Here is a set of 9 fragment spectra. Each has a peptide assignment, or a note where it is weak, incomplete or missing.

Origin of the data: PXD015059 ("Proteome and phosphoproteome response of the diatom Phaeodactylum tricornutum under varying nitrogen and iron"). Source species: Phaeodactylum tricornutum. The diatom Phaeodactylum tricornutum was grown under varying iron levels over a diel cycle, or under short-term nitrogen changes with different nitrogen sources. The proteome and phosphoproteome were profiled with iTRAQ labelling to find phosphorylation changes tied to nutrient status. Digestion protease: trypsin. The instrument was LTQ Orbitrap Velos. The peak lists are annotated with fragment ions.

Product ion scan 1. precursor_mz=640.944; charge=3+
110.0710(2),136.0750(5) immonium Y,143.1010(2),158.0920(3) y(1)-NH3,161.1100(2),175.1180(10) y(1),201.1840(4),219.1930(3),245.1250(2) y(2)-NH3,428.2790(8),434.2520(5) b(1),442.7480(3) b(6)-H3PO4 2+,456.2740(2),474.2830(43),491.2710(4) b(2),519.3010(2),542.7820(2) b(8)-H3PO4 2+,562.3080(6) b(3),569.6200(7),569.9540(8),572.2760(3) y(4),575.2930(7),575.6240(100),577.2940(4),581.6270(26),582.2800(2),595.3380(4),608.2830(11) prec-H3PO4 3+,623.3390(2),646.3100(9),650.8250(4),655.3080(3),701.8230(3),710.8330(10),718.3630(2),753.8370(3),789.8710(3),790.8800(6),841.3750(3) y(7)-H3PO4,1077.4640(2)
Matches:
* (itraq8)-EGAPS(ph)RAES(ph)FYSR 98%
Molecular formula: C69[13C]7H119N22[15N]O31P2
Residues the ladder does not order: P4-S9, F10-S12

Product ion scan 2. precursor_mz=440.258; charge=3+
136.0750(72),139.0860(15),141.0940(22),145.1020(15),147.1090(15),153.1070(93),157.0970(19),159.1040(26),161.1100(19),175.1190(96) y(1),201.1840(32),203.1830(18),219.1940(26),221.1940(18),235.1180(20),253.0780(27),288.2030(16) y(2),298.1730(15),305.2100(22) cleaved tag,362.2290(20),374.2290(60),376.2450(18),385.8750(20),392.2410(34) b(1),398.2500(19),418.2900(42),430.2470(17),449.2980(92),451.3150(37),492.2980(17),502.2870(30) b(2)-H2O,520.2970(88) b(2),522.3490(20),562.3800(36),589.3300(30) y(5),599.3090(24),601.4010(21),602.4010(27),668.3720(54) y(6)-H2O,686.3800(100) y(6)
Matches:
* (itraq8)-SQLPTEALR 99%
Molecular formula: C50[13C]7H99N16[15N]O18
Residues the ladder does not order: T5-A7

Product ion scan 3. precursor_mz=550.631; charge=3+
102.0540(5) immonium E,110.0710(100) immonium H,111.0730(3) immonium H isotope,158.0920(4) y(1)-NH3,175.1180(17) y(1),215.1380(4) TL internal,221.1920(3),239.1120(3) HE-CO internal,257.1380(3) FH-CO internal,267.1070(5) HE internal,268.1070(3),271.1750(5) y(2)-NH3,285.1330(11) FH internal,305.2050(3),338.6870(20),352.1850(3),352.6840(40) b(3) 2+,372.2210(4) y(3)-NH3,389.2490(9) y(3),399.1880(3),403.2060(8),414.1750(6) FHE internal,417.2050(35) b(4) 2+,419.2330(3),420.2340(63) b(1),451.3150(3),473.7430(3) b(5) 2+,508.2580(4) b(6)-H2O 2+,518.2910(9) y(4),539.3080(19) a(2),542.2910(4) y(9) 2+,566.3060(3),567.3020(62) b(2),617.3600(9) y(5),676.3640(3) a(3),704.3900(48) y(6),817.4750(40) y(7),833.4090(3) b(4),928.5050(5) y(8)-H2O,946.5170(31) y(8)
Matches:
* (itraq8)-DFHEISVETLR 99%
Molecular formula: C66[13C]7H116N19[15N]O23
Residues the ladder does not order: T9-L10

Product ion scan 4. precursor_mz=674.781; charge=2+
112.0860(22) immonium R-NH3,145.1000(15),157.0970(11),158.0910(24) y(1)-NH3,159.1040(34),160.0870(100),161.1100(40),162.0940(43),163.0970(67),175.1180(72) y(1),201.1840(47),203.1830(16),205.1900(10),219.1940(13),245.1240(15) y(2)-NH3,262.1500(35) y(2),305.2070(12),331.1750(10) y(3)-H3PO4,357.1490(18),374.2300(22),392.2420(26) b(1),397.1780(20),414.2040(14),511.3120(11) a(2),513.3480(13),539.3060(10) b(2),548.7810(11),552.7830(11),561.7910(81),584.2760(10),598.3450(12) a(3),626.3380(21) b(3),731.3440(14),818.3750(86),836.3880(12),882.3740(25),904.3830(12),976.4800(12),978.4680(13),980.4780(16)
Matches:
* (itraq8)-SFSM(ox)M(ox)S(ph)SR 90%
Molecular formula: C44[13C]7H86N14[15N]O21PS2
Residues the ladder does not order: M4-S6

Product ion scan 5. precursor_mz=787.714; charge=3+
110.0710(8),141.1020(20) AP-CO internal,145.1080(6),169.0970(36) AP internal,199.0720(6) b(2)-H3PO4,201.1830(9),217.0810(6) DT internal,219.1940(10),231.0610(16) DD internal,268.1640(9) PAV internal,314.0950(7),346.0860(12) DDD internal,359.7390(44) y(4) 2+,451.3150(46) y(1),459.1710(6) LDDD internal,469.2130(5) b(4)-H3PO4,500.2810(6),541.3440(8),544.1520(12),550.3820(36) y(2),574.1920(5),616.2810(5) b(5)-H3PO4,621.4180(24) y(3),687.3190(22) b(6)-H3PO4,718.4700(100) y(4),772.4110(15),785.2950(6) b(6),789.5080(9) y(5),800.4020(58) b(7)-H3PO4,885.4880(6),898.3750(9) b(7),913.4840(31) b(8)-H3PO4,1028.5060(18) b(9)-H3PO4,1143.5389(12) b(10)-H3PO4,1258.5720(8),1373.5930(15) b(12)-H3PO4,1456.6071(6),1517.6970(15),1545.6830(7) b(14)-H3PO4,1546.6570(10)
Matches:
* (ac)-S(ph)SNRFAILDDDDTAPAVK(itraq8) 60%
* (ac)-SS(ph)NRFAILDDDDTAPAVK(itraq8) 35%
Localization is not certain.

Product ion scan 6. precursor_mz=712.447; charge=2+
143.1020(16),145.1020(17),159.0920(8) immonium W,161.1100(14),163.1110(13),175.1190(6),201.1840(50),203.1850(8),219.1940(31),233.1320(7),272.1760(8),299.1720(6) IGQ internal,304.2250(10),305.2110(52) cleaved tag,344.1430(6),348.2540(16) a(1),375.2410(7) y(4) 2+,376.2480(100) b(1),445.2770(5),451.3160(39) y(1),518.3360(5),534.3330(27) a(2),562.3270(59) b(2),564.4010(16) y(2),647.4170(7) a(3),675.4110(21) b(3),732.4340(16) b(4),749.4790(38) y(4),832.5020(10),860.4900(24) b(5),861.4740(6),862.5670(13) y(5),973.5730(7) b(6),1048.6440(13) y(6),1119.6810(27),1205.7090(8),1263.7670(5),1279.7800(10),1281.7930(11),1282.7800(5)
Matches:
* (itraq8)-AWIGQLK(itraq8) 99%
Molecular formula: C53[13C]14H110N16[15N]2O15
Residues the ladder does not order: none

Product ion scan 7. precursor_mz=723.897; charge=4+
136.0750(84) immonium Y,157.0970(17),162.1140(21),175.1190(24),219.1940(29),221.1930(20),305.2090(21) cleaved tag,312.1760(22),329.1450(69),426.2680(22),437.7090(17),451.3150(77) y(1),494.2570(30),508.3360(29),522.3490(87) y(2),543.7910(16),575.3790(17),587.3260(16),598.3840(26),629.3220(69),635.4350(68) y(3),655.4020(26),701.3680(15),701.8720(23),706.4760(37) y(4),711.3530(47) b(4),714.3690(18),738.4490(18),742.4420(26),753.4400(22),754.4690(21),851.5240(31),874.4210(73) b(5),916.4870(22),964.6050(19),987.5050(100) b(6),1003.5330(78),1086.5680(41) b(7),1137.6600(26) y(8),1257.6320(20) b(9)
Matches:
* (itraq8)-GGEYYLVNGISVAQGPNYALAK(itraq8) 90%
Molecular formula: C118[13C]14H206N32[15N]2O38
Residues the ladder does not order: G1-Y4, N8-G9, I10-Q14, G15-Y18

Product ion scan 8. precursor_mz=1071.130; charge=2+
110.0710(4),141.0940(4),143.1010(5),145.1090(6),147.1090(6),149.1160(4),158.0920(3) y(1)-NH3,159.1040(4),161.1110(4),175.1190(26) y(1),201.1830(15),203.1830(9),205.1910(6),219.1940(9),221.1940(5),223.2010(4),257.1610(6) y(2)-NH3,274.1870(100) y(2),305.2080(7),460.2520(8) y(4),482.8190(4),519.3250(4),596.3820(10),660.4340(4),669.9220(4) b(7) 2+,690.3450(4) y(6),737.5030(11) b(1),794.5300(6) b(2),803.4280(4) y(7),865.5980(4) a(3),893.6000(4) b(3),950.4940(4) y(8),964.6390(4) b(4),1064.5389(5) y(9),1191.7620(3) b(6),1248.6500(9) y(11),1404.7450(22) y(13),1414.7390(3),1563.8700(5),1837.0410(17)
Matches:
* (itraq8)-K(itraq8)GVAINFLTEADVR 99%
Molecular formula: C82[13C]14H161N25[15N]2O27
Residues the ladder does not order: T9-E10, A11-D12

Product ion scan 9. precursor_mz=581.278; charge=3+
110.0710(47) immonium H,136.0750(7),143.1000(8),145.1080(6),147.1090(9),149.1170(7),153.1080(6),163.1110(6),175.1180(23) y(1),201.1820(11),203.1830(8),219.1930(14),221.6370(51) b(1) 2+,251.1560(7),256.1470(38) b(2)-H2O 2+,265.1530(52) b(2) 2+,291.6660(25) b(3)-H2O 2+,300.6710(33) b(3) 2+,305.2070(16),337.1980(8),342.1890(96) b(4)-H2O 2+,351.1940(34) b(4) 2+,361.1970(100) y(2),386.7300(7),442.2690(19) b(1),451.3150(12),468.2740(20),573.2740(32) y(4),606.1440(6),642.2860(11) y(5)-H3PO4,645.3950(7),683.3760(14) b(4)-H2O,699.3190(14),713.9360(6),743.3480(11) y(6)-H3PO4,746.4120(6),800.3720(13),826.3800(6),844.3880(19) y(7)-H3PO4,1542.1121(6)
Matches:
* (itraq8)-HSATVTTS(ph)PDWR 95%
Molecular formula: C65[13C]7H113N21[15N]O26P
Residues the ladder does not order: V5-S8, P9-D10